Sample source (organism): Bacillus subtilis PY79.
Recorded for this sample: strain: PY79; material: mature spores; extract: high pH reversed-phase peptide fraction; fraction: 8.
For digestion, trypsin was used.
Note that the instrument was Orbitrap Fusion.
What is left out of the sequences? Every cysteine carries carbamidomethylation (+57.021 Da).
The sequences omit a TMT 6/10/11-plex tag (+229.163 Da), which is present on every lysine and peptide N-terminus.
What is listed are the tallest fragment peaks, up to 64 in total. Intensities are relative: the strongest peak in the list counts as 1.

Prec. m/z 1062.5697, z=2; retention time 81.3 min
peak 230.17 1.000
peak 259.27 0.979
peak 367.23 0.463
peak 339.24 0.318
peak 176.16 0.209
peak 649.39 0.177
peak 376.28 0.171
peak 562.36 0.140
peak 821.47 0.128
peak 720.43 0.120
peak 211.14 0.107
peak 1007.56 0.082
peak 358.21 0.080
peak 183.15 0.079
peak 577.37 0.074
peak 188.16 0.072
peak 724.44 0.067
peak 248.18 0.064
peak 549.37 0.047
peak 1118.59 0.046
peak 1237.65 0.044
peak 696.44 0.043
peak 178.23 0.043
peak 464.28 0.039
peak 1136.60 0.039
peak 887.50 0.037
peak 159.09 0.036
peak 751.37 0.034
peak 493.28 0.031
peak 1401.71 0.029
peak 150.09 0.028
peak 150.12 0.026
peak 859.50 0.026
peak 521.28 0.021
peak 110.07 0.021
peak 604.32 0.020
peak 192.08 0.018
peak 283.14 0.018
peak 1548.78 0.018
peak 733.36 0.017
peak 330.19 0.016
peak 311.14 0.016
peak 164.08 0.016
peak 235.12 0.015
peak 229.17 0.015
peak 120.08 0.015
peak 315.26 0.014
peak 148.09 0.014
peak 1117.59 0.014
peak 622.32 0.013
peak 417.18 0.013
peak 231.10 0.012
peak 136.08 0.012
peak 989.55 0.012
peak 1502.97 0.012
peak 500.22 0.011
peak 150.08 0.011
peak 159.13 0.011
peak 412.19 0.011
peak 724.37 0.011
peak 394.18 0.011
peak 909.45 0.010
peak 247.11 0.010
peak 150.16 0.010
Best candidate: HPLFYTEWTASWK (secure)
Modified residues: only the fixed ones | Calculated mass: 2123.1246 Da | Backbone bonds with an ion: 12 of 12 | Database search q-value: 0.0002 | Source protein: Uncharacterized FAD-linked oxidoreductase YvdP (yvdP, O06997) | Taxon: Bacillus subtilis | Stretches of unproven order: none
Peaks accounted for: immonium H (110.07), immonium F (120.08), immonium Y (136.08), immonium W (159.09), cleaved tag (230.17), a1 (339.24), int. PLF (358.21), b1 (367.23), y1 (376.28), int. FYT-H2O (394.18), int. FYT (412.19), int. TEW (417.18), b2 (464.28), int. PLFY (521.28), a3 (549.37), y2 (562.36), b3 (577.37), int. PLFYT (622.32), y3 (649.39), a4 (696.44), y4 (720.43), b4 (724.44), int. PLFYTE (751.37), y5 (821.47), a5 (859.50), b5 (887.50), y6-H2O (989.55), y6 (1007.56), b7 (1117.59), y7-H2O (1118.59), y7 (1136.60), y8 (1237.65)